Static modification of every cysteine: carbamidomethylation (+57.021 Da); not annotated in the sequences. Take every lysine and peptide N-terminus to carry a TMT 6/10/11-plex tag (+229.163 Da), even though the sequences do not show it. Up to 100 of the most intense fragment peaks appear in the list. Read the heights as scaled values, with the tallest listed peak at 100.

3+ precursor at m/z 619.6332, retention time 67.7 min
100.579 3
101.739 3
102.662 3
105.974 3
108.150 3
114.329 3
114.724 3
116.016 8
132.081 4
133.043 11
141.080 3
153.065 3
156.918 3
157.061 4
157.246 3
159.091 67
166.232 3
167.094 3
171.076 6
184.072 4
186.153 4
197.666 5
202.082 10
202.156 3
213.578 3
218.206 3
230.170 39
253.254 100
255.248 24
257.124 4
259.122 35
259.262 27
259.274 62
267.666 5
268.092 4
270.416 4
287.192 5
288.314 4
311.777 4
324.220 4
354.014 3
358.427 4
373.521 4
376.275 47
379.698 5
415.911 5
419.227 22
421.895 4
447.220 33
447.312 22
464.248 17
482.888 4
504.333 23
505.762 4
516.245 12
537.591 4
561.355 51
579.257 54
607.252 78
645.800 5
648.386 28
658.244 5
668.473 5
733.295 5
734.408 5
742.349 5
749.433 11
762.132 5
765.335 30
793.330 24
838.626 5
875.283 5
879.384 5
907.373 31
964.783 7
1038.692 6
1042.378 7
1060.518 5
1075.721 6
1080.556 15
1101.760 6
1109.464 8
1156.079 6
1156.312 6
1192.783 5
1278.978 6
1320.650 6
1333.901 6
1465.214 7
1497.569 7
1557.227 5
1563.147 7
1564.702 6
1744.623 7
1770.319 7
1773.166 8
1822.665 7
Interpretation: GCCWNSNTSGGAK
P(correct): 99%
Competing matches: none in contention
Molecular formula: C70[13C]8H123N21[15N]2O25S2; Precursor mass error: +3.6 ppm; Share of listed intensity explained: 49%; From protein: P-type domain-containing protein (MGAL_10B015220, A0A8B6D9K2); Residues: 189-201; Observed mass: 1855.878 Da; Residues whose order the peaks leave open: S6-N7
Identified fragments:
  133.043 imm. C(cam)
  159.091 imm. W
  184.072 int NS-H2O
  202.082 int NS
  230.170 intact tag
  287.192 b1
  376.275 y1
  419.227 a2
  447.220 b2
  447.312 y2
  504.333 y3
  561.355 y4
  579.257 a3
  607.252 b3
  648.386 y5
  749.433 y6
  765.335 a4
  793.330 b4
  879.384 a5
  907.373 b5

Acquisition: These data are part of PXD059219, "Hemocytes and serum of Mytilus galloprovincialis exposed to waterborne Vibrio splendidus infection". Taxonomy: Mytilus galloprovincialis. Conditions of this sample: run type: fraction series; material: hemocytes; tmt mix: 5 control and 5 Vibrio splendidus infected pools; fraction: high pH fraction 6. Proteolytic enzyme: trypsin. Mass spectrometer used: LTQ Orbitrap Elite.